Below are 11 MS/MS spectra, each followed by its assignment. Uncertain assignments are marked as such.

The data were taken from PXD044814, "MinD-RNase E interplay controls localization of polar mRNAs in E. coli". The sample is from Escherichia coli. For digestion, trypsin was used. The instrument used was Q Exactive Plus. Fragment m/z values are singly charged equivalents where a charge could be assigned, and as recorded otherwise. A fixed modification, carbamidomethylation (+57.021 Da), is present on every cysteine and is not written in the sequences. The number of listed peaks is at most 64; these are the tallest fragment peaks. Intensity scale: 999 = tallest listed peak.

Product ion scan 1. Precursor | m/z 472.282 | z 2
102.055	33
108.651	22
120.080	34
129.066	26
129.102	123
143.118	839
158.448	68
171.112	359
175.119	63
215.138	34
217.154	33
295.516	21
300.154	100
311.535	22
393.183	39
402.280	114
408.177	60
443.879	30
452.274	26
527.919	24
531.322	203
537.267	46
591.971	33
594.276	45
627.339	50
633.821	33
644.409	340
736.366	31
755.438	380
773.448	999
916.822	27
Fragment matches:
imm E 102.055
y1-18 129.102
a2 143.118
b2 171.112
b3 300.154
y3 402.280
y4 531.322
y5 644.409
y6-18 755.438
y6 773.448
Shortlist:
  GIELEVRK 0.75

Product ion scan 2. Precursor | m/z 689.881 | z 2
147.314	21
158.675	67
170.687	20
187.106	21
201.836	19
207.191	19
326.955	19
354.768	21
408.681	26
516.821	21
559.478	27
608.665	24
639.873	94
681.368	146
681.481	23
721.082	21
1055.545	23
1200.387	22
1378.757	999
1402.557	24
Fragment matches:
y5 681.368
p 1378.757
Shortlist:
  DIELARQLHQR 0.45

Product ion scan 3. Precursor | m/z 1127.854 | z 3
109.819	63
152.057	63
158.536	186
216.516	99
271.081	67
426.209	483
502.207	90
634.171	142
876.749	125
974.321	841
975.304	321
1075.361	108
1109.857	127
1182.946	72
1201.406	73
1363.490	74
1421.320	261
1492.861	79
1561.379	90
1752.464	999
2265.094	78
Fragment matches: no ion series assigned
Shortlist: unknown

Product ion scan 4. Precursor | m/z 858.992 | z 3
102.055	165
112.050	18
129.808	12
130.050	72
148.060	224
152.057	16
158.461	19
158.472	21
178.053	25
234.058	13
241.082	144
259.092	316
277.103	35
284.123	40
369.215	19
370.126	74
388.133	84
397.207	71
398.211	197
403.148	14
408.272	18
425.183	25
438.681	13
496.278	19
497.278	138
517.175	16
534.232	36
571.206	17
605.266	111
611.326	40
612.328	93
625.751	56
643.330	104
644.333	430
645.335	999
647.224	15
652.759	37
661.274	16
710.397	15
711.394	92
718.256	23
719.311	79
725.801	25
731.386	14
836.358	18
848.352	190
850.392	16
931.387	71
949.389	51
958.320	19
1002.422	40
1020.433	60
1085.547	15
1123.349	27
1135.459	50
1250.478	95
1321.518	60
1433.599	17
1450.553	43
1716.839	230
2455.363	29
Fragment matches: no ion series assigned
Shortlist: not identified

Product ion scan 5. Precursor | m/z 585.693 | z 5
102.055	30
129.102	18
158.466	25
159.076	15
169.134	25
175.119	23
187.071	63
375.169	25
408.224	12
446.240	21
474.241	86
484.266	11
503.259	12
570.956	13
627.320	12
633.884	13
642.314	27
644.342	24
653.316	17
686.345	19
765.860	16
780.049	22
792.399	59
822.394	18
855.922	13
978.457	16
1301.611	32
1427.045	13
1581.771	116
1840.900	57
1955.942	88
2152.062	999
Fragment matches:
imm E 102.055
int(GE-28) 159.076
y1 175.119
int(GE) 187.071
b3 375.169
a4 446.240
b4 474.241
y7(2+) 484.266
b6-17 627.320
b6 644.342
y20(3+) 780.049
y16(2+) 978.457
y13 1581.771
y15 1840.900
y16 1955.942
y18 2152.062
Shortlist:
  IM(+15.99)NVLGEPVDMKGEIGEEERWAIHR 0.90
Explained intensity: 83% | Source protein: ATP synthase subunit beta (atpD, P0ABB6) | Stretches of unproven order: I1-N3, P8-V9, M11-K12, G13-E18, E19-H24

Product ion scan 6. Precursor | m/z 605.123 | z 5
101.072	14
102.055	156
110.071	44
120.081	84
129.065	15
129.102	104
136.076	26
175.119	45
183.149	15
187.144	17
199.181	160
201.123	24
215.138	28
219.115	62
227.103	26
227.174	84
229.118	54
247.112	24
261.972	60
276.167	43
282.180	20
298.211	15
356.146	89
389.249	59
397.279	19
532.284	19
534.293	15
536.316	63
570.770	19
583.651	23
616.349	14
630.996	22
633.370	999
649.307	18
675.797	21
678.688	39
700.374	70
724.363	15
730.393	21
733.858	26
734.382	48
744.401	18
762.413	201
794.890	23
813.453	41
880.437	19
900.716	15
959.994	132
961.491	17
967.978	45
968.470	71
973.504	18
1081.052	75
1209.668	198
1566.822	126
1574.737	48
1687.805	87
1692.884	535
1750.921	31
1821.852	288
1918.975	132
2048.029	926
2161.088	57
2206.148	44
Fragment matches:
imm E 102.055
imm H 110.071
imm F 120.081
y1 175.119
int(LT-28) 187.144
a2 199.181
int(VE-28) 201.123
int(LT) 215.138
int(EP) 227.103
b2 227.174
int(VE) 229.118
y2 276.167
b3 298.211
int(EPE) 356.146
y3 389.249
b4 397.279
y4 536.316
y5-17 616.349
y5 633.370
y6-18 744.401
y6 762.413
b17(2+) 959.994
b19(2+) 1081.052
b15 1692.884
b17 1918.975
b18 2048.029
b19 2161.088
Shortlist:
  IIAVIHSEKERESAEPEELVEPFLTR 0.99
Explained intensity: 70% | Source protein: Exoribonuclease 2 (rnb, Q8X7D6) | Stretches of unproven order: I5-E15, P16-E17

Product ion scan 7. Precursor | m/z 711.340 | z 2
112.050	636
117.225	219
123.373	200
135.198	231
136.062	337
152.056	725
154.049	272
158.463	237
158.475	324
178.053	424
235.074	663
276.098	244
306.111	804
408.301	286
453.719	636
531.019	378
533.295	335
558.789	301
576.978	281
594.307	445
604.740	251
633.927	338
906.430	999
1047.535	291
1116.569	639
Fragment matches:
b2 235.074
b3 306.111
y8(2+) 453.719
y10(2+) 558.789
y11(2+) 594.307
y8 906.430
y10 1116.569
Shortlist:
  SM(+15.99)APLPEM(+15.99)VATSR 0.90
Explained intensity: 43% | Source protein: Methyl-accepting chemotaxis protein II (tar, P07017) | Stretches of unproven order: S1-M2, P4-L5, P6-R13

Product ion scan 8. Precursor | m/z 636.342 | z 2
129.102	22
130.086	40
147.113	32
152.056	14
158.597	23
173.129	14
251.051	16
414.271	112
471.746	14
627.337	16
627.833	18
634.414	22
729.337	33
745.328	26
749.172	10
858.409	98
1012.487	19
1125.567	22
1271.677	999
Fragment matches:
y1-18 129.102
y1-17 130.086
y1 147.113
y4 414.271
p-18(2+) 627.337
p-17(2+) 627.833
b7 745.328
b8 858.409
b10 1012.487
b11 1125.567
p 1271.677
Shortlist:
  EAAMRGEIPGLK 0.90
Explained intensity: 91% | Source protein: Small ribosomal subunit protein uS14 (rpsN, P0AG61) | Stretches of unproven order: E1-E7, P9-G10

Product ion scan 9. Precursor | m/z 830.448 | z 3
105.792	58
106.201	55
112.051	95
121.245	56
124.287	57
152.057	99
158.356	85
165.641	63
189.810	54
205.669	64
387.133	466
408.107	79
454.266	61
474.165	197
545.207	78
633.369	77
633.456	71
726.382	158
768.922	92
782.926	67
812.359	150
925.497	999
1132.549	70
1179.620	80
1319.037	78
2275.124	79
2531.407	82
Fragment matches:
b16(2+) 726.382
b17(2+) 782.926
y8 925.497
Shortlist:
  EAIKRAEAAPAATGGGIPGMLPWPK 0.60

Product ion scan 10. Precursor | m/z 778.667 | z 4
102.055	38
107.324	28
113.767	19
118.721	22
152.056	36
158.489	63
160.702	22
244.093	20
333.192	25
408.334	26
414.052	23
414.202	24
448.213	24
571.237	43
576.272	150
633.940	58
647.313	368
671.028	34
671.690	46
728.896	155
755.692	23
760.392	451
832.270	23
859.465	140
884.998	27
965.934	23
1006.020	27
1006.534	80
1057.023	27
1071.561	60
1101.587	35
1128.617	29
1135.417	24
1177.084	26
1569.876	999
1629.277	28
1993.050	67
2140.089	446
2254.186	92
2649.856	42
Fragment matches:
imm E 102.055
int(NE) 244.093
y3 333.192
y4 448.213
int(PTNEE) 571.237
y5 576.272
y6 647.313
b19(3+) 671.028
b14(2+) 728.896
y7 760.392
y8 859.465
b19(2+) 1006.020
y10 1101.587
b15 1569.876
b19-18 1993.050
b20 2140.089
Shortlist:
  SGFINKEGTRPAVVIPTNEELVIAQDASR 0.90
Explained intensity: 78% | Source protein: Acetate kinase (ackA, P0A6A5) | Stretches of unproven order: S1-V14, P16-E19, A27-R29

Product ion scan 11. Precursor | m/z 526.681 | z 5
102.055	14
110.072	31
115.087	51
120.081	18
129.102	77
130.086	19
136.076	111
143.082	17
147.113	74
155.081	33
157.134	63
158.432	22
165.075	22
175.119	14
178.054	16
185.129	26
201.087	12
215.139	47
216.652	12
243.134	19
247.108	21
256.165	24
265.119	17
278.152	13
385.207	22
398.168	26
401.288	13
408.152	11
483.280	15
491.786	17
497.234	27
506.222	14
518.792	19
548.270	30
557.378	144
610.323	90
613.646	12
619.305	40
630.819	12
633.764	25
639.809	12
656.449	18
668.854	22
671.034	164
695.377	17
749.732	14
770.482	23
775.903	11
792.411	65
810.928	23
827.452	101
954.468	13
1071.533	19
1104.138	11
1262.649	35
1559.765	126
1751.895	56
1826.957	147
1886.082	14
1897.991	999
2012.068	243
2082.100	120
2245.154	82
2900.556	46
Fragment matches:
imm E 102.055
imm H 110.072
a2 115.087
y1-18 129.102
y1-17 130.086
imm Y 136.076
b2 143.082
y1 147.113
int(AI-28) 157.134
int(AI) 185.129
int(TL) 215.139
int(IE) 243.134
b3 256.165
y2 278.152
b4 385.207
b5 548.270
b6 619.305
y18(3+) 671.034
y7 827.452
y16 1826.957
y17 1897.991
y19 2082.100
y20 2245.154
Shortlist:
  AAIEYAIANDRDSVTLVHKGNIMK 0.90
Explained intensity: 62% | Source protein: Isocitrate dehydrogenase [NADP] (icd, P08200) | Stretches of unproven order: N9-V17, H18-I22